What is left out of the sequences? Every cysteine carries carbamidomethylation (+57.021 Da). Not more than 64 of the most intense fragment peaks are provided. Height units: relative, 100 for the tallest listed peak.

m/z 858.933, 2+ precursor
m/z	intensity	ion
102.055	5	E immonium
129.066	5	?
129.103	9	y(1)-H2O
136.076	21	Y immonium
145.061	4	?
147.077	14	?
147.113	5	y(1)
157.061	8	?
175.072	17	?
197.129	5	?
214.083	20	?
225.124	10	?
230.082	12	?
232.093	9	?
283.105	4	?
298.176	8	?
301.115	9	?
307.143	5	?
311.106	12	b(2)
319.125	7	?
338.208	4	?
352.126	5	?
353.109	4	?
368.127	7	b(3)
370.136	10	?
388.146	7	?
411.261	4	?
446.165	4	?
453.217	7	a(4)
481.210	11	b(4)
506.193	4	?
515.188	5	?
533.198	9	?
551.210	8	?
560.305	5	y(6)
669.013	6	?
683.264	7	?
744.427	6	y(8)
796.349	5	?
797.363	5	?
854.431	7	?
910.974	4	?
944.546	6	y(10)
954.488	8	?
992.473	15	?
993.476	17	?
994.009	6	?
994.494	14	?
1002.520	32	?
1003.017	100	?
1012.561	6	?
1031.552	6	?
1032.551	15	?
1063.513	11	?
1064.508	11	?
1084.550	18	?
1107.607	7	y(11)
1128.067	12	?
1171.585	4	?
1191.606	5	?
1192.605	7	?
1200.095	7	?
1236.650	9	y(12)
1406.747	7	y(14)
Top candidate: YM[Oxidation]GIEYTVAIAEAAAK
Match probability: 0.90
Competing matches: none close
Monoisotopic mass: 1715.8440 Da

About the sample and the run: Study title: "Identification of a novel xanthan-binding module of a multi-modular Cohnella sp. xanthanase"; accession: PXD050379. The sample is from Cohnella sp. Sample conditions: strain: 56 VKM B-36720; genome: JAZDQE000000000; material: culture supernatant (secretome); extract: in-gel tryptic digest. The digesting enzyme was trypsin. Run on Q Exactive HF, fragmented with HCD.